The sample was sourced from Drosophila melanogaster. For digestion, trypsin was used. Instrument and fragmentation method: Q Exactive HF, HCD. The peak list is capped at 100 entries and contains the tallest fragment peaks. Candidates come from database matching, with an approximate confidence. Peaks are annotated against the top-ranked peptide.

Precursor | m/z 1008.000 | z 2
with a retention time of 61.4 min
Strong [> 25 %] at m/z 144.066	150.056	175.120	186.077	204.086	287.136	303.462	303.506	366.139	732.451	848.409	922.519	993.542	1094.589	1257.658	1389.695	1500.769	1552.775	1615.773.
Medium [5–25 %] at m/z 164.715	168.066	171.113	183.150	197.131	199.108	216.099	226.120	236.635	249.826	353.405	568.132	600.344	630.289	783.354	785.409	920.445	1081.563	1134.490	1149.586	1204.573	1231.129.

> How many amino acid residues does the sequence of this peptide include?
Length: 18 residues.

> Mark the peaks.
175.120 [y1 +R] | 922.519 [y8] | 993.542 [y9 +A] | 1094.589 [y10 +T] | 1257.658 [y11 +Y] | 1500.769 [y13 +QD] | 1615.773 [y14 +D] | 216.099 [b2 +TN] | 287.136 [b3 +A]

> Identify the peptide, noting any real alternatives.
TNALDQDYTAGFSPFVLR
Estimated probability: 99%

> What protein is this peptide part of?
RNA-binding protein NOB1 (Dmel\CG2972, Q9W2Y4), residues 417 to 434.

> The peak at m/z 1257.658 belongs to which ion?
m/z 1257.658 is assigned as y11, that is, the last 11 residues (YTAGFSPFVLR), charge 1+.

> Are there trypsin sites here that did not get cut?
Zero missed sites.